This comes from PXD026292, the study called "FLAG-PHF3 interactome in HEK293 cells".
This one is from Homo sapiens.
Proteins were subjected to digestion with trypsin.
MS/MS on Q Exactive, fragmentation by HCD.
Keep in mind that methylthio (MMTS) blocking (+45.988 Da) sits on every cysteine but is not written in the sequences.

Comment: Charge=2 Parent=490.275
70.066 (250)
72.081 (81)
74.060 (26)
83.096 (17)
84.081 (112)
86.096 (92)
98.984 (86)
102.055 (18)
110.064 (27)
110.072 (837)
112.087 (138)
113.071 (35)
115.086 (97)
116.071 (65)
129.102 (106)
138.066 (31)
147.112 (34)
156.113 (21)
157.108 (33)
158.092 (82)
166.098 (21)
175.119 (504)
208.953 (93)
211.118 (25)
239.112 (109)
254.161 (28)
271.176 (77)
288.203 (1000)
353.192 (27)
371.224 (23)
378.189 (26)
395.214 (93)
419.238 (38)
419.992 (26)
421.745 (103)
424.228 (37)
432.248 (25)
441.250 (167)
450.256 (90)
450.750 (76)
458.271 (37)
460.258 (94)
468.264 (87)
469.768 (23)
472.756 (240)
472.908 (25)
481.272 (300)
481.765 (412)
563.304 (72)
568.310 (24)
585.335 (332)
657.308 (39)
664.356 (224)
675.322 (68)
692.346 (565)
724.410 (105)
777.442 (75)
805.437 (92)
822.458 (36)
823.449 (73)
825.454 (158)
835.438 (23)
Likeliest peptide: HTRPAELR
Confidence: 99%
Molecular formula: C41H70N16O12 | Monoisotopic mass: 978.5359 Da | Share of listed intensity explained: 74% | Backbone bonds with an ion: 6 of 7 | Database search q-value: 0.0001 | Protein: Calmodulin-regulated spectrin-associated protein 3 (CAMSAP3, Q9P1Y5) | Position in protein: 783-790 | Species: Homo sapiens | Order not shown by the fragments: P4-A5
Matched peaks:
* 70.066 = P immonium
* 74.060 = T immonium
* 86.096 = L/I immonium
* 102.055 = E immonium
* 110.072 = H immonium
* 112.087 = R-NH3 immonium
* 157.108 = y1-H2O
* 158.092 = y1-NH3
* 175.119 = y1
* 211.118 = a2
* 239.112 = b2
* 254.161 = RP internal
* 271.176 = y2-NH3
* 288.203 = y2
* 371.224 = y6++
* 378.189 = b3-NH3
* 395.214 = b3
* 421.745 = y7++
* 481.272 = p-H2O++
* 481.765 = p-NH3++
* 563.304 = b5
* 568.310 = y5-NH3
* 585.335 = y5
* 664.356 = a6
* 675.322 = b6-NH3
* 692.346 = b6
* 724.410 = y6-NH3
* 805.437 = b7
* 825.454 = y7-NH3